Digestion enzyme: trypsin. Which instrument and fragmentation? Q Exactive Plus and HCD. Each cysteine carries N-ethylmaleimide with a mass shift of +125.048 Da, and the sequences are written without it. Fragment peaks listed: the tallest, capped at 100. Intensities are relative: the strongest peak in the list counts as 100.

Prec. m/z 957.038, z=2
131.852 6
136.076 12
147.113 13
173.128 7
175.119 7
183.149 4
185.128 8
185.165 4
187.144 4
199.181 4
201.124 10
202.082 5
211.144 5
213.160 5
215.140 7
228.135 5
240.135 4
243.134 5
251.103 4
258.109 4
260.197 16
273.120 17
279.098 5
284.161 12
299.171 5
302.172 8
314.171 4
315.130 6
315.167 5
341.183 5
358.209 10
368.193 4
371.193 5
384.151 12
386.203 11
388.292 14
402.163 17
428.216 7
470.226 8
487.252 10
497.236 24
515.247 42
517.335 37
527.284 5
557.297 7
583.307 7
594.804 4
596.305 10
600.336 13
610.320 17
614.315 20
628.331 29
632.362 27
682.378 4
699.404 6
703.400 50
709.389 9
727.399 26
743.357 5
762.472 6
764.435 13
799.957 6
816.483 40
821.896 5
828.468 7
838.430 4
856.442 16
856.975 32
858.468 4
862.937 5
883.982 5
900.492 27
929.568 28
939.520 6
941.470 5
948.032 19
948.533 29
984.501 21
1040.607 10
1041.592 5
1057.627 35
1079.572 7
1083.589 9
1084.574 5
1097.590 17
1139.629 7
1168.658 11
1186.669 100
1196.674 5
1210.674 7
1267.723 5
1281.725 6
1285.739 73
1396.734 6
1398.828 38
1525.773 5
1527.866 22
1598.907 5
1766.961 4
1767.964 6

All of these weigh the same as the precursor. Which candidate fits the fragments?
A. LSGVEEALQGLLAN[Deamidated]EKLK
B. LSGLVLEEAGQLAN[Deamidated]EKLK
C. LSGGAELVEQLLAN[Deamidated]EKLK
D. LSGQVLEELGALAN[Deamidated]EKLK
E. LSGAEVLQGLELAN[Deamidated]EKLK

Chosen: C (LSGGAELVEQLLAN[Deamidated]EKLK).

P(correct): 0.99
Annotation: [(147.113, "y1"), (173.128, "a2"), (185.128, "internal LA"), (185.165, "internal LV-CO"), (201.124, "b2"), (202.082, "internal SGG"), (213.160, "internal LV"), (215.140, "internal EL-CO"), (240.135, "b3-H2O"), (243.134, "internal EL"), (258.109, "internal EQ"), (260.197, "y2"), (273.120, "internal SGGA"), (314.171, "internal AEL"), (315.130, "internal GGAE"), (315.167, "b4"), (358.209, "a5"), (368.193, "b5-H2O"), (371.193, "internal EQL"), (386.203, "b5"), (388.292, "y3"), (487.252, "a6"), (497.236, "b6-H2O"), (515.247, "b6"), (517.335, "y4"), (600.336, "a7"), (610.320, "b7-H2O"), (628.331, "b7"), (632.362, "y5"), (699.404, "a8"), (703.400, "y6"), (709.389, "b8-H2O"), (727.399, "b8"), (764.435, "y13++"), (799.957, "y14++"), (816.483, "y7"), (828.468, "y15++"), (838.430, "b9-H2O"), (856.442, "b9"), (856.975, "y16++"), (883.982, "b17++"), (900.492, "y17++"), (929.568, "y8"), (948.032, "p-H2O++"), (948.533, "p-H2O++ isotope"), (984.501, "b10"), (1040.607, "y9-NH3"), (1057.627, "y9"), (1079.572, "b11-H2O"), (1097.590, "b11"), (1168.658, "y10-H2O"), (1186.669, "y10"), (1210.674, "b12"), (1267.723, "y11-H2O"), (1285.739, "y11"), (1396.734, "b14"), (1398.828, "y12"), (1525.773, "b15"), (1527.866, "y13"), (1598.907, "y14"), (1766.961, "b17"), (1767.964, "b17 isotope")]